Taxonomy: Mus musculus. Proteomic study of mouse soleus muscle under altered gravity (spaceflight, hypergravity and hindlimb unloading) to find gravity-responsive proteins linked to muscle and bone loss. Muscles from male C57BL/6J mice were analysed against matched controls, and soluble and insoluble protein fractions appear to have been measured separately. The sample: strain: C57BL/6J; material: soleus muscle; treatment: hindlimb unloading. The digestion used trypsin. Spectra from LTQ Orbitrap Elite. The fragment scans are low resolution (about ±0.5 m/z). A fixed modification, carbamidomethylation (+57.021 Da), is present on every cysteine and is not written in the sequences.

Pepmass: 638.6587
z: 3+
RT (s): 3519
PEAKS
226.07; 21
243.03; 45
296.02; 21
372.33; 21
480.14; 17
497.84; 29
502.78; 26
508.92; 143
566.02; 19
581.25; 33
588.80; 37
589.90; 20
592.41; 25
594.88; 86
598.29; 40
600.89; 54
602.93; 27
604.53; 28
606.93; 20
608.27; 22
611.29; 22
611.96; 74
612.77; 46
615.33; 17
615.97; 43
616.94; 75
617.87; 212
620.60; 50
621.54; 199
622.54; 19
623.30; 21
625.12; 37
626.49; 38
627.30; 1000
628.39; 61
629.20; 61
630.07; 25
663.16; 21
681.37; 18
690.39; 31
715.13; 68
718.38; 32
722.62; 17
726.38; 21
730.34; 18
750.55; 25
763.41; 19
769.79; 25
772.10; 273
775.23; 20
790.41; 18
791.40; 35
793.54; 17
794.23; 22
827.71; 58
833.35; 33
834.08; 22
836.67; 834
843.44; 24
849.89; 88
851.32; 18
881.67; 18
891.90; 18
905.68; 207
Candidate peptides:
1. NQENFSSILYKENLSK: secure, 99%
Modifications: none; Monoisotopic mass: 1912.9531 Da; Precursor error: +0.6 ppm; Share of listed intensity explained: 28%; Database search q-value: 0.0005; Organism: Mus musculus; Precursor neutral mass: 1912.954 Da; Order not shown by the fragments: N1-Q2, F5-I8, L9-K16
Labelled peaks: 497.84 = y8^2, 715.13 = y12^2, 772.10 = y13^2, 836.67 = y14^2, 243.03 = b2, 594.88 = y15-H2O^3